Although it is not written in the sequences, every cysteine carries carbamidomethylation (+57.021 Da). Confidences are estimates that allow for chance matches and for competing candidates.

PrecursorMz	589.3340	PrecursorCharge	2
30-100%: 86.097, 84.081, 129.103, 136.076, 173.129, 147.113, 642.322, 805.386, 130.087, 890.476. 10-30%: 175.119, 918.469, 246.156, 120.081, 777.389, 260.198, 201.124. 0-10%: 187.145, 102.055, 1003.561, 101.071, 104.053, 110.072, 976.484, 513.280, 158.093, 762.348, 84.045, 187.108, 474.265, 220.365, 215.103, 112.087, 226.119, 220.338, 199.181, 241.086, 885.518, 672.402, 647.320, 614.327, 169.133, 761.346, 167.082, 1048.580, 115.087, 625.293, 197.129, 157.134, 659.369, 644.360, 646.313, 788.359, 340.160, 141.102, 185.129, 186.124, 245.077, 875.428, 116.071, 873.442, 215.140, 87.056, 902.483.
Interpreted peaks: y1 +K at 147.113 | y2 +I at 260.198 | b4 at 513.280 | b5 +E at 642.322 | b6 +Y at 805.386 | b7 +L at 918.469 | y1-H2O at 129.103 | y1-NH3 at 130.087 | b5-NH3 at 625.293 | b6-NH3 at 788.359 | a5 at 614.327 | a6 at 777.389 | a7 at 890.476 | immonium E-H2O at 84.045 | immonium K-NH3 at 84.081 | immonium L/I at 86.097 | immonium N at 87.056 | immonium E at 102.055 | immonium R-NH3 at 112.087 | immonium Y at 136.076
Top candidate: RLNEEYLIK - very high
Molecular formula: C53H88N14O16
Intensity explained: 62%
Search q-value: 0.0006
Species: Saccharomyces cerevisiae
Stretches of unproven order: R1-E4

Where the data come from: The material is from Saccharomyces cerevisiae. Conditions of this sample: strain: BY4741; material: anti-HA immunoprecipitate of cell lysate; genotype: rub1 deletion expressing HA-tagged P. falciparum NEDD8; treatment: anti-HA immunoprecipitation; medium: YPD; extract: in-gel tryptic digest. Digest: trypsin. Instrument: Q Exactive HF (fragmentation by HCD).